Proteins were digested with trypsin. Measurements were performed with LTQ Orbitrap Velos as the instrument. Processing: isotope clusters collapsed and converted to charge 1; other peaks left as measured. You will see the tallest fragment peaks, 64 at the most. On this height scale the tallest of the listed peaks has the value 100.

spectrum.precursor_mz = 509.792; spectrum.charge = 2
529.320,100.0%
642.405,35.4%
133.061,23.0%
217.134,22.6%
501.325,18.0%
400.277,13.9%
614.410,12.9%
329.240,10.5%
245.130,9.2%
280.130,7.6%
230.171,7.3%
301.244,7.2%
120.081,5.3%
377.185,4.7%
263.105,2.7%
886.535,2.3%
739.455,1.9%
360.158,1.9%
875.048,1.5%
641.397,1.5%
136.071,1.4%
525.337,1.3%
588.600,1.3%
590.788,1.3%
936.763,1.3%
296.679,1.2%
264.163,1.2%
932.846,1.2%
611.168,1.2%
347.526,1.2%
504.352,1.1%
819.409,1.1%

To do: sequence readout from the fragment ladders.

Precursor m/z 509.792 at 2+ works out to 1017.569 Da neutral mass.

y ladder as read from the C-terminus, with water plus a proton (19.018) as the base:
y1 133.061: +114.043 = N
y2 280.130: +147.069 = F
y3 377.185: +97.055 = P
MH+ exceeds the last y ion by 641.39, corresponding to a gap that this step does not resolve

We read the b series from the N-terminus, starting from a proton (1.007):
b1 329.240: +328.233 = V with the terminal +229.16
b2 400.277: +71.037 = A
b3 529.320: +129.043 = E
b4 642.405: +113.085 = L/I
b5 739.455: +97.050 = P
b6 886.535: +147.080 = F
Spacing between the final b ion and MH+ minus water: 114.03 = N

With a calculated mass of 1017.570 Da, (tmt)-VAEIPFN is the matched peptide. Telling L from I takes more than these masses.

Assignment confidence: 0.99
Annotated peaks: {"Imm-F": 120.081, "y1": 133.061, "internal-PF-CO": 217.134, "tag ion": 230.171, "internal-PF": 245.130, "y2-NH3": 263.105, "y2": 280.130, "a1": 301.244, "b1": 329.240, "y3-NH3": 360.158, "y3": 377.185, "b2": 400.277, "a3": 501.325, "b3": 529.320, "a4": 614.410, "b4": 642.405, "b5": 739.455, "b6": 886.535}